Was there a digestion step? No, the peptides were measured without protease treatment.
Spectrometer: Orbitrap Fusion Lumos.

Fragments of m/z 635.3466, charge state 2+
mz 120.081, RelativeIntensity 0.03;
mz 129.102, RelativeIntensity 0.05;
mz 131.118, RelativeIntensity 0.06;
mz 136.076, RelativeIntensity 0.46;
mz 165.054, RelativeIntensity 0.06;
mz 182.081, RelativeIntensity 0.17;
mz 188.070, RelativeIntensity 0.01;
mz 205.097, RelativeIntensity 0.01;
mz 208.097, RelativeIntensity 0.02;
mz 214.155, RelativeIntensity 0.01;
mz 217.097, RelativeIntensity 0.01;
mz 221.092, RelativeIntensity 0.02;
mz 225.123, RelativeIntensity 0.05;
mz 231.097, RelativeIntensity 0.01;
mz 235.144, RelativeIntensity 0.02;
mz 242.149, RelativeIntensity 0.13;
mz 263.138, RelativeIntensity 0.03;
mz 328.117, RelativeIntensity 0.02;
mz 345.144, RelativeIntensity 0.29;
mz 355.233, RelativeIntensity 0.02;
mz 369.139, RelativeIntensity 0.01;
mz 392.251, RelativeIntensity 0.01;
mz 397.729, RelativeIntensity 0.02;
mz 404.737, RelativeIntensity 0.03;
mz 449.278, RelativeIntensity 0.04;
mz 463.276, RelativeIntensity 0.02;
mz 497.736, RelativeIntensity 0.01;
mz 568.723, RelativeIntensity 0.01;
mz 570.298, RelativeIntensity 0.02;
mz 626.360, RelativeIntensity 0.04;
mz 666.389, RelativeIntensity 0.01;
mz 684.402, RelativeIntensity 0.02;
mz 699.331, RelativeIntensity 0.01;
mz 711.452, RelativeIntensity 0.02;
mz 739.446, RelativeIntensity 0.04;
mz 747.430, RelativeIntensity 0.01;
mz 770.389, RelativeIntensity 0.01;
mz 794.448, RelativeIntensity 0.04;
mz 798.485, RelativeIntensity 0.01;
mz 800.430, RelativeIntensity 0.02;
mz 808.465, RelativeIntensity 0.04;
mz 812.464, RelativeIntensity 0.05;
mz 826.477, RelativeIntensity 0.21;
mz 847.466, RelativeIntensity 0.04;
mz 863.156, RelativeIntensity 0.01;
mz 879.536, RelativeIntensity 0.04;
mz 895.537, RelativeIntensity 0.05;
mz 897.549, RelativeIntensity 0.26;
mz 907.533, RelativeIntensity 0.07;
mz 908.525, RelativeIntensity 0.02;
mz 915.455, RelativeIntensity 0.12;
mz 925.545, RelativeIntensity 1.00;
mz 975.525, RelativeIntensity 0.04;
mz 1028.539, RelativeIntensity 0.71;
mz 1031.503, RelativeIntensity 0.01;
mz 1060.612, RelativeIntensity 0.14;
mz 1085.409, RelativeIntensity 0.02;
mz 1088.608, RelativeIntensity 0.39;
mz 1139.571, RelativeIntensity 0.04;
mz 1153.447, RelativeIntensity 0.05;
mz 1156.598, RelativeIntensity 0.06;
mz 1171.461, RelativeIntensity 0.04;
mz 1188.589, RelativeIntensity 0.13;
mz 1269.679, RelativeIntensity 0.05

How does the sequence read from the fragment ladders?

The precursor m/z of 635.3466 at charge 2+ translates to a neutral mass of 1268.679 Da.

Beginning at water plus a proton (19.018), read the y ions from the C-terminus:
y1 182.081: +163.063 = Y
y2 345.144: +163.063 = Y
y(n) 800.430: +455.286 = an unread stretch
y(n) 915.455: +115.025 = D
y(n) 1028.539: +113.084 = L/I
y(n) 1156.598: +128.059 = Q
The gap from the last y ion to the whole peptide (MH+) is 113.09, which corresponds to L/I

The b-ion series, read from the N-terminus, with a start of 1.007 (one proton):
b2 242.149: +241.142 = a gap that fits L/I + Q (order open)
b3 355.233: +113.084 = L/I
b5 626.360: +271.127 = a gap that fits D + R (order open)
b6 739.446: +113.086 = L/I
b7 826.477: +87.031 = S
b8 925.545: +99.068 = V
b9 1088.608: +163.063 = Y
From the last b ion to the whole peptide (MH+, less water): 163.07 = Y

From b 626.360, y 800.430 and the neutral mass: 156.10 = R

Record: peptide LQLDRISVYY, matched; mass 1268.676 Da, calculated. The steps do not tell L from I, so the letters chosen there are not shown by the ladders.

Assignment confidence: 0.99
Marked peaks:
m/z 182.081: y1+
m/z 345.144: y2+
m/z 800.430: y6+
m/z 915.455: y7+
m/z 1028.539: y8+
m/z 1156.598: y9+
m/z 242.149: b2+
m/z 355.233: b3+
m/z 626.360: b5+
m/z 739.446: b6+
m/z 826.477: b7+
m/z 925.545: b8+
m/z 463.276: b8++
m/z 1088.608: b9+
m/z 1139.571: y9-NH3+
m/z 225.123: b2-NH3+
m/z 808.465: b7-H2O+
m/z 404.737: b7-H2O++
m/z 907.533: b8-H2O+
m/z 908.525: b8-NH3+
m/z 214.155: a2+
m/z 711.452: a6+
m/z 798.485: a7+
m/z 897.549: a8+
m/z 1060.612: a9+
m/z 1269.679: p+
m/z 235.144: int(VY-CO)
m/z 263.138: int(VY)
m/z 136.076: Imm-Y